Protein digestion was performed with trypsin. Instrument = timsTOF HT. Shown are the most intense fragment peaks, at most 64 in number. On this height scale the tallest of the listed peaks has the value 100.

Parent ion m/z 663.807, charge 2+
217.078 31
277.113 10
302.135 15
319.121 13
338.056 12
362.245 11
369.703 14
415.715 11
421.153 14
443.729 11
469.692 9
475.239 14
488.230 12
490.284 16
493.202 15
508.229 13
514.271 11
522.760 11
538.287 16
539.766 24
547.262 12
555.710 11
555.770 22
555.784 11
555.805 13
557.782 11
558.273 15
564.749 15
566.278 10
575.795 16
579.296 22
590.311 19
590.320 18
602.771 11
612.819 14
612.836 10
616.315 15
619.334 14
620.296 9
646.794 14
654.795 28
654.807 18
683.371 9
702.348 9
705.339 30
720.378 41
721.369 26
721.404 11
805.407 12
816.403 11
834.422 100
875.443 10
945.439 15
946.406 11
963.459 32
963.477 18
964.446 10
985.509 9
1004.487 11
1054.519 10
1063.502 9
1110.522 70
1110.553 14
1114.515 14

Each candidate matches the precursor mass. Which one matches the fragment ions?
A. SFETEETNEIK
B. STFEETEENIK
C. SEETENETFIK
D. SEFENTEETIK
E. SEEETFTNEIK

D, peptide SEFENTEETIK.

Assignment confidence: very strong, 99%
Matched peaks: 217.078: b2 | 490.284: y4 | 493.202: b4 | 547.262: y9-NH3++ | 555.770: y9++ | 619.334: y5 | 620.296: y10++ | 654.807: p-H2O++ | 720.378: y6 | 816.403: y7-H2O | 834.422: y7 | 945.439: y8-H2O | 963.459: y8 | 1110.522: y9